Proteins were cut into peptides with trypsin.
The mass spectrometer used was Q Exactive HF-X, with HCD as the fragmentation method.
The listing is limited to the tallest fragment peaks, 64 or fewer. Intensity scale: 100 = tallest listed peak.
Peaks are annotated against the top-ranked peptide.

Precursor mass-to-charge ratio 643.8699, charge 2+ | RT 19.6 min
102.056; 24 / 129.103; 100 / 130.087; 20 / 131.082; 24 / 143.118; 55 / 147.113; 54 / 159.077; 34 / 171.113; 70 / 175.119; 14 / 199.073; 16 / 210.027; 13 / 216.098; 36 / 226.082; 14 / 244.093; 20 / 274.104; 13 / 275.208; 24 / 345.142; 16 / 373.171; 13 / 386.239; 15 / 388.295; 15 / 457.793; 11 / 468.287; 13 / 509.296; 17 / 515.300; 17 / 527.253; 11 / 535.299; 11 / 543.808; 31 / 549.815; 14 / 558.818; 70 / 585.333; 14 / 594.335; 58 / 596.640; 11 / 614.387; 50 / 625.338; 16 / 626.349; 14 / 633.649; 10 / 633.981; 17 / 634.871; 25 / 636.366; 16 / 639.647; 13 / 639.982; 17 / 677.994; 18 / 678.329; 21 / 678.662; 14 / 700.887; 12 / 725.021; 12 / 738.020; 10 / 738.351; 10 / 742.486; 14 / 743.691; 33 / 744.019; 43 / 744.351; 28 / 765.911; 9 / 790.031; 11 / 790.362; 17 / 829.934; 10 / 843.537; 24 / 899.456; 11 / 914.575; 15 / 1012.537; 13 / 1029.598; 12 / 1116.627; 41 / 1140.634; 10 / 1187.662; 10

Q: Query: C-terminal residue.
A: Lysine [K].

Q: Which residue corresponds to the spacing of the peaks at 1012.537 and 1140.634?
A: gap=128.097; residue=lysine (K); residue mass=128.095

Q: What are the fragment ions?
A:
  102.056 imm E
  129.103 y1-H2O
  130.087 y1-NH3
  131.082 internal AS-CO
  143.118 a2
  147.113 y1
  159.077 internal AS
  171.113 b2
  274.104 internal ASD
  275.208 y2
  345.142 internal ASDA
  373.171 b4
  388.295 y3
  457.793 y8 2+
  515.300 y9 2+
  527.253 b6-H2O
  549.815 y10-H2O 2+
  558.818 y10 2+
  585.333 y11-H2O 2+
  594.335 y11 2+
  614.387 y5
  634.871 precursor-H2O 2+
  742.486 y6
  843.537 y7
  899.456 b9
  914.575 y8
  1012.537 b10
  1029.598 y9
  1116.627 y10
  1140.634 b11
  1187.662 y11

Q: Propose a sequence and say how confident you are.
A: {"VASDATKPEIKK": "high"}